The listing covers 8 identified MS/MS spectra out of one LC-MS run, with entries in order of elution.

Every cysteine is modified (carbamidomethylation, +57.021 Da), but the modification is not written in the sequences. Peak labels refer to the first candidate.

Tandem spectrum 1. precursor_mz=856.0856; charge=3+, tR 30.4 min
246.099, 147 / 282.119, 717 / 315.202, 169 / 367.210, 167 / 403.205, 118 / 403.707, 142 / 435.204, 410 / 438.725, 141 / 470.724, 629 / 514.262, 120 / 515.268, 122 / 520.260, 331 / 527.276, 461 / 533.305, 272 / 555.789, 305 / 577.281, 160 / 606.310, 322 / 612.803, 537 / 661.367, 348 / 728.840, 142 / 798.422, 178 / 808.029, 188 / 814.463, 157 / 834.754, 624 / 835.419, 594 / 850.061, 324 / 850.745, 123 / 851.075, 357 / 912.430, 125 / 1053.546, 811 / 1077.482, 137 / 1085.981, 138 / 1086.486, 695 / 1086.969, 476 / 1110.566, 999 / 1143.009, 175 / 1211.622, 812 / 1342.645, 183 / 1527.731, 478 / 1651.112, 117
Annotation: 533.31 y5 | 661.37 y6 +Q | 798.42 y7 +H | 1053.55 y10 +PGT | 527.28 y10++ | 1110.57 y11 +G | 555.79 y11++ | 1211.62 y12 +T | 606.31 y12++ | 1342.65 y13 +M | 1527.73 y16 +GGA | 435.20 b7++ | 470.72 b8++ +A | 520.26 b9++ +V | 577.28 b11++ +GG | 612.80 b12++ +A | 728.84 b14++ +MT | 367.21 b3-NH3 | 834.75 prec-CH4SO+++
Sequence: RNISM(+15.99)HNAVGGAMTGPGTHQLSSAR (probable)
PTMs: oxidation on M5
Monoisotopic mass: 2565.2289 Da
Backbone bonds with an ion: 11 of 24
Protein match: Cyclic AMP-responsive element-binding protein 5 (CREB5, Q02930)

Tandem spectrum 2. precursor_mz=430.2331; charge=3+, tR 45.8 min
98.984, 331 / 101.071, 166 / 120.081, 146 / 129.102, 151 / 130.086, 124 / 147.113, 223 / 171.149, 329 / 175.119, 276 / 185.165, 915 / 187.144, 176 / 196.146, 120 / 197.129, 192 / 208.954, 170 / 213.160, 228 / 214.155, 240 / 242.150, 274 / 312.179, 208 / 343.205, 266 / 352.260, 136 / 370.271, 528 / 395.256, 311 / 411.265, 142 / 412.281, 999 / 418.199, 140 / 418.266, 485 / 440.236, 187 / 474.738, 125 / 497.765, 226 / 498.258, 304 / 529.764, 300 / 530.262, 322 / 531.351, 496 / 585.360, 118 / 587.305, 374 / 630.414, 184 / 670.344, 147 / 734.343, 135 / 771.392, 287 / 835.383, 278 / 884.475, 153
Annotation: 175.12 y1 +R | 312.18 y2 +H | 440.24 y3 +Q | 587.31 y4 +F | 734.34 y5 +M(+15.99) | 835.38 y6 +T | 418.20 y6++ | 474.74 y7++ +L | 213.16 b2 +VL | 670.34 y5-CH4SO | 771.39 y6-CH4SO | 884.48 y7-CH4SO | 529.76 y8-H2O++ | 530.26 y8-NH3++ | 185.17 a2 | 101.07 imm(Q) | 120.08 imm(F)
Sequence: VLQLTM(+15.99)FQHR (secure)
PTMs: oxidation on M6
Monoisotopic mass: 1287.6758 Da
Backbone bonds with an ion: 8 of 9
Protein match: Zinc finger protein Rlf (RLF, Q13129)

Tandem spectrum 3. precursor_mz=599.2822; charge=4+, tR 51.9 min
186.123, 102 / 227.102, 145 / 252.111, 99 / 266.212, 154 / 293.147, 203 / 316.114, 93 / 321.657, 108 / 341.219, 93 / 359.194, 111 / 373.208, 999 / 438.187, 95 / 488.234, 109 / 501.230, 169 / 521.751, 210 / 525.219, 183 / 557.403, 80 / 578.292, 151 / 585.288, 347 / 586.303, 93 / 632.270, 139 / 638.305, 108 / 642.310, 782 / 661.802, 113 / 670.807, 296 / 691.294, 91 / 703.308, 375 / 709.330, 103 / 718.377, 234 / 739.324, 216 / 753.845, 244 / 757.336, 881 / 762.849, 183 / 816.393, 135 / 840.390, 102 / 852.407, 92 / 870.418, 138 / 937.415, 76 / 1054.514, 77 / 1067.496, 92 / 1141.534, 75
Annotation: 373.21 y3 +PEK | 488.23 y4 +D | 585.29 y5 +P | 293.15 y5++ | 642.31 y6 +G | 321.66 y6++ | 757.34 y7 +D | 870.42 y8 +L | 1054.51 y10 +PS | 1141.53 y11 +S | 186.12 b2 +GK | 501.23 b5 +DEA | 632.27 b6 +M | 703.31 b7 +A | 816.39 b8 +I | 1067.50 b11 +GGH | 670.81 b13++ +WS | 762.85 b15++ +PS | 739.32 y7-H2O | 852.41 y8-H2O | 661.80 b13-H2O++ | 753.85 b15-H2O++ | 227.10 internal PE | 252.11 internal GGH | 316.11 internal DEA | 438.19 internal GGHW
Sequence: GKDEAMAIGGHWSPSLDGPDPEK (secure)
PTMs: none
Monoisotopic mass: 2393.0958 Da
Backbone bonds with an ion: 14 of 22
Protein match: Cell division cycle and apoptosis regulator protein 1 (CCAR1, Q8IX12)

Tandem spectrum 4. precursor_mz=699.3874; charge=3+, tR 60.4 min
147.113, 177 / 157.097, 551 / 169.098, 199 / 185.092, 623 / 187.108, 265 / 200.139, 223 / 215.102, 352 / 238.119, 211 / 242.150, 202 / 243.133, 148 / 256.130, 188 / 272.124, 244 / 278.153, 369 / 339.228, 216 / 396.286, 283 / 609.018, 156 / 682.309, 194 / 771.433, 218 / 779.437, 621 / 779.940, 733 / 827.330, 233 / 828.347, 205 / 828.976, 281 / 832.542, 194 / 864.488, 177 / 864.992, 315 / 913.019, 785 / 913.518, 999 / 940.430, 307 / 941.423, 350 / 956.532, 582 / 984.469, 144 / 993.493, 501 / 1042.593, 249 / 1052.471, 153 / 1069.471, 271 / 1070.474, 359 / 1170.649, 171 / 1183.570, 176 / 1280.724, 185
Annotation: 147.11 y1 +K | 278.15 y2 +M | 682.31 y6 | 993.49 y9 +PTL | 779.44 y14++ | 828.98 y15++ +V | 864.49 y16++ +A | 913.02 y17++ +P | 609.02 y17+++ | 956.53 y18++ +S | 185.09 b2 +SP | 272.12 b3 +S | 157.10 a2 | 238.12 internal SPA-H2O | 256.13 internal SPA | 779.94 y14++ iso1 | 864.99 y16++ iso1 | 913.52 y17++ iso1
Sequence: SPSPAVPLRVVPTLSTTDMK (probable)
PTMs: none
Monoisotopic mass: 2095.1347 Da
Backbone bonds with an ion: 9 of 19
Protein match: Nuclear factor related to kappa-B-binding protein (NFRKB, Q6P4R8)

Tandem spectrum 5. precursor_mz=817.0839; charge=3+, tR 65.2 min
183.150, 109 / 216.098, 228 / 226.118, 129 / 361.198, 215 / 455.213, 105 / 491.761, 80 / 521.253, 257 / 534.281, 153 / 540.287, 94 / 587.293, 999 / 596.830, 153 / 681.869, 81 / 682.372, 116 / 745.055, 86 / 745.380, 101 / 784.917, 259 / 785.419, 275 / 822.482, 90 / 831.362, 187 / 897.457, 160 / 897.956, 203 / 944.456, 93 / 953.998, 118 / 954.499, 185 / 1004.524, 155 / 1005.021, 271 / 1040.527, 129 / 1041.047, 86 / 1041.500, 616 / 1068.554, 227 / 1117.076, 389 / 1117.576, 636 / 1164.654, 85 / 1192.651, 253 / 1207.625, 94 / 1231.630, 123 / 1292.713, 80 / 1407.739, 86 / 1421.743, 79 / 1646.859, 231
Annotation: 361.20 y2 +WR | 587.29 y4 +PE | 831.36 y6 +ED | 944.46 y7 +I | 1041.50 y8 +P | 521.25 y8++ | 897.46 y15++ | 954.00 y16++ +L | 1004.52 y17++ +T | 1068.55 y19++ +GA | 1117.08 y20++ +P | 745.06 y20+++ | 216.10 b2 +TN | 1407.74 b14 | 226.12 internal PGA | 455.21 internal PIED | 897.96 y15++ iso1 | 954.50 y16++ iso1 | 1005.02 y17++ iso1 | 1117.58 y20++ iso1
Sequence: TNPGATLSMRPAPIPIEDPEWR as its M+1 isotope (probable)
PTMs: none
Monoisotopic mass: 2447.2267 Da
Backbone bonds with an ion: 10 of 21
Protein match: Homeobox-containing protein 1 (HMBOX1, Q6NT76)

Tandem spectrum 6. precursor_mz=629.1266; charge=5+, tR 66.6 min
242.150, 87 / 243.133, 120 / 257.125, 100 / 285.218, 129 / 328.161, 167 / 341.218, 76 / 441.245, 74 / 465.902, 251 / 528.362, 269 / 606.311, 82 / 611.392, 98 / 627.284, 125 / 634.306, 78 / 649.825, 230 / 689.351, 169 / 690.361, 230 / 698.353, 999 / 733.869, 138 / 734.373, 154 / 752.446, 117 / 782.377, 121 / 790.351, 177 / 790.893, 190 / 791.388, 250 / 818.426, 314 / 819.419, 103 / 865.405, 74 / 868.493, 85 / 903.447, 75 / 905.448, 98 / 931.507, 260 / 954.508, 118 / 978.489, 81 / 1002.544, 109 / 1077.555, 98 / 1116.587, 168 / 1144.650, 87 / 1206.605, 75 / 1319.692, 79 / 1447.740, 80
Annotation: 528.36 y4 | 752.45 y6 +SH | 954.51 y8 +SD | 606.31 y10++ +QE | 649.83 y11++ +S | 698.35 y12++ +P | 465.90 y12+++ | 733.87 y13++ +A | 790.89 y14++ +N | 242.15 b3 +GAI | 1447.74 b13 | 689.35 y12-H2O++ | 782.38 y14-NH3++ | 903.45 y16-NH3++ | 243.13 internal IE | 734.37 y13++ iso1 | 791.39 y14++ iso1
Sequence: GAIEVLIREYSSELNAPSQESDSHPRKK as its M+1 isotope (probable)
PTMs: none
Monoisotopic mass: 3139.5898 Da
Backbone bonds with an ion: 10 of 27
Protein match: RNA-binding protein 25 (RBM25, P49756)

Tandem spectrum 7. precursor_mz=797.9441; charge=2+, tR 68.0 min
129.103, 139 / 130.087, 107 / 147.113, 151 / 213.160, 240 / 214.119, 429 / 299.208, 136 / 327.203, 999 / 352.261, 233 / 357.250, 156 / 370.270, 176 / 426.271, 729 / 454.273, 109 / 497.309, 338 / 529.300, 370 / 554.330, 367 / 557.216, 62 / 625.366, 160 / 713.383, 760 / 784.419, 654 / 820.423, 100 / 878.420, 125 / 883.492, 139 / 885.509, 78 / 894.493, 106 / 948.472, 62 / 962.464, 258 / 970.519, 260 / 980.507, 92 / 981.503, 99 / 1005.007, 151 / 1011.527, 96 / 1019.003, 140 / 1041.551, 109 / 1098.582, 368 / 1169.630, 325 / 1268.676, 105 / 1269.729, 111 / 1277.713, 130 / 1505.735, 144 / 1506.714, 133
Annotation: 147.11 y1 +K | 529.30 y5 | 713.38 y7 +PS | 784.42 y8 +A | 883.49 y9 +V | 970.52 y10 +S | 1041.55 y11 +A | 1098.58 y12 +G | 1268.68 y14 +VA | 214.12 b2 +(+43.01)-GL | 327.20 b3 +L | 426.27 b4 +V | 497.31 b5 +A | 554.33 b6 +G | 625.37 b7 +A | 129.10 y1-H2O | 130.09 y1-NH3 | 299.21 a3 | 213.16 internal LV
Sequence: (+43.01)-GLLVAGASVAPSPAVDK (secure)
PTMs: carbamylation on the N-terminus
Monoisotopic mass: 1593.8726 Da
Backbone bonds with an ion: 11 of 16
Protein match: Lysine-specific demethylase 5C (KDM5C, P41229)

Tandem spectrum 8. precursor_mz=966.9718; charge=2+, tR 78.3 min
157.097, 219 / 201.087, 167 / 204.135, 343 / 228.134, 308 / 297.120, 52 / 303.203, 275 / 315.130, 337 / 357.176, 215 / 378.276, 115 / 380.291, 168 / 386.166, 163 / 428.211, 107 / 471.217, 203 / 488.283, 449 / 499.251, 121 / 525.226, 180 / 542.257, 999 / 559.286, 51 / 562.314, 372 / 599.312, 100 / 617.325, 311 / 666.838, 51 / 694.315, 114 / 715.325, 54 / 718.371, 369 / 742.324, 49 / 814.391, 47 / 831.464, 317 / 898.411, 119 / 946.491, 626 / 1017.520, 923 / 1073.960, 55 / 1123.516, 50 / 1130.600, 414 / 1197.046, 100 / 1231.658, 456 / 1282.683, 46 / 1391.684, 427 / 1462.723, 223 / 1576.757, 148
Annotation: 204.14 y2 +GK | 303.20 y3 +V | 488.28 y5 +GQ | 617.33 y6 +E | 718.37 y7 +T | 831.46 y8 +L | 946.49 y9 +D | 1017.52 y10 +A | 1130.60 y11 +L | 1231.66 y12 +T | 1391.68 y13 +C | 1462.72 y14 +A | 1576.76 y15 +N | 157.10 b1 +(+43.01)-L | 228.13 b2 +A | 357.18 b3 +E | 471.22 b4 +N | 542.26 b5 +A | 599.31 y6-H2O | 525.23 b5-NH3 | 898.41 b8-H2O | 201.09 internal AE | 297.12 internal AEN-H2O | 315.13 internal AEN | 386.17 internal AENA
Sequence: (+43.01)-LAENACTLADLTEGQVGK (secure)
PTMs: carbamylation on the N-terminus
Monoisotopic mass: 1931.9259 Da
Backbone bonds with an ion: 15 of 17
Protein match: DNA-directed RNA polymerase III subunit RPC4 (POLR3D, P05423)

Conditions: Sample from Homo sapiens. Experimental condition: strain: U2OS; treatment: hydroxyurea; time: 24 h; extract: His10-SUMO-2 conjugate purification (denaturing). Cleaved with trypsin. Fragmentation type: HCD.